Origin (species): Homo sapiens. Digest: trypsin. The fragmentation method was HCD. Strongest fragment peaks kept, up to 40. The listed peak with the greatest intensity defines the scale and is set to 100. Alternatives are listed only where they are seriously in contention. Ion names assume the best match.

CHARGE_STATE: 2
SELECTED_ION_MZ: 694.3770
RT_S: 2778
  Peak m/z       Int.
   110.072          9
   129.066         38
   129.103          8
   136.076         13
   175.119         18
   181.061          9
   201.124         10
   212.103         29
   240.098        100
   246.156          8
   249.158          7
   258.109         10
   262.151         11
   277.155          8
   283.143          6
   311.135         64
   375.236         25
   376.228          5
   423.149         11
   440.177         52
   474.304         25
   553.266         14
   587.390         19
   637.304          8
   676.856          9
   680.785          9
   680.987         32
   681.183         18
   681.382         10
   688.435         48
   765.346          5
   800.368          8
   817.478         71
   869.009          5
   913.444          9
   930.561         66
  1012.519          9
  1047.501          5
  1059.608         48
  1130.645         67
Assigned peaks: y1+ (175.119); internal-LS (201.124); b2-H2O+ (240.098); b2+ (258.109); y2+ (262.151); b3-H2O+ (311.135); y3+ (375.236); b4-H2O+ (440.177); y4+ (474.304); b5-H2O+ (553.266); y5+ (587.390); y6+ (688.435); y7+ (817.478); y8+ (930.561); y9+ (1059.608); y10+ (1130.645)
Suggested sequence: (ac)-SQAELETLVLSR (near certain)
Theoretical neutral mass: 1386.7355 Da
Error: +2.9 ppm
Intensity explained: 70%
Precursor neutral mass: 1386.739 Da